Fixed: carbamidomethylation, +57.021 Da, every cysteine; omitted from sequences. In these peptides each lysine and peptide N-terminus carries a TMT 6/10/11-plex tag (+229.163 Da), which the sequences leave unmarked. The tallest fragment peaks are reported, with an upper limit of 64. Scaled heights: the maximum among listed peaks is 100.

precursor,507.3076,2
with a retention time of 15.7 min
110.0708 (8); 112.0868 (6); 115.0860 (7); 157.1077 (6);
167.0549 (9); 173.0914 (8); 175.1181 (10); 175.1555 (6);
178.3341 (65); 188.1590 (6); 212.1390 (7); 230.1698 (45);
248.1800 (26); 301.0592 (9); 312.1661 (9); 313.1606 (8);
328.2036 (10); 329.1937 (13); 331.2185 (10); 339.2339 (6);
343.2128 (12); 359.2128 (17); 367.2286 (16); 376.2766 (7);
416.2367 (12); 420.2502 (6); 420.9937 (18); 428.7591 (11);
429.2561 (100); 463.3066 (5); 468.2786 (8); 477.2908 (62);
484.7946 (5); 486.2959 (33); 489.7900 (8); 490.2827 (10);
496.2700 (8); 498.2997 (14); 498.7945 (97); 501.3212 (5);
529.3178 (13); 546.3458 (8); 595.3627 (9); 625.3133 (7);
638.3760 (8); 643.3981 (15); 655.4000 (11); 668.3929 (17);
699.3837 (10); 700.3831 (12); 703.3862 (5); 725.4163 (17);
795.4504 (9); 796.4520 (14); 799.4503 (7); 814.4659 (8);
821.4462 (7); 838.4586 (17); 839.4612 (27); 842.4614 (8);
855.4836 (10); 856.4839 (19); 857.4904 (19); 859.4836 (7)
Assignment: EGLRGPR
Confidence in the match: fairly confident, 90%
Elemental formula: C40[13C]4H77N14[15N]O12 | Precursor error: +2.5 ppm | Bond coverage: 5 of 6 | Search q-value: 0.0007 | Protein: Collagen alpha-2(I) chain (COL1A2, P08123) | Taxon: Homo sapiens | Precursor neutral mass: 1012.601 Da | Residues the ladder does not order: G5-P6
Peak annotations: Imm-R-NH3 112.0868 | y1-H2O 157.1077 | y1 175.1181 | whole tag 230.1698 | y3-NH3 312.1661 | y6²⁺ 328.2036 | y3 329.1937 | a1 331.2185 | b4²⁺ 343.2128 | b1 359.2128 | b2 416.2367 | b6²⁺ 420.2502 | parent-H2O²⁺ 498.2997 | parent-NH3²⁺ 498.7945 | a3 501.3212 | b3 529.3178 | y6-NH3 638.3760 | y6 655.4000 | b4-NH3 668.3929 | b5-NH3 725.4163

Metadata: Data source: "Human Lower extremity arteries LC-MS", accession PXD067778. The material is from Homo sapiens. The proteins underwent trypsin digestion. Instrument: TripleTOF 5600 (fragmentation by HCD).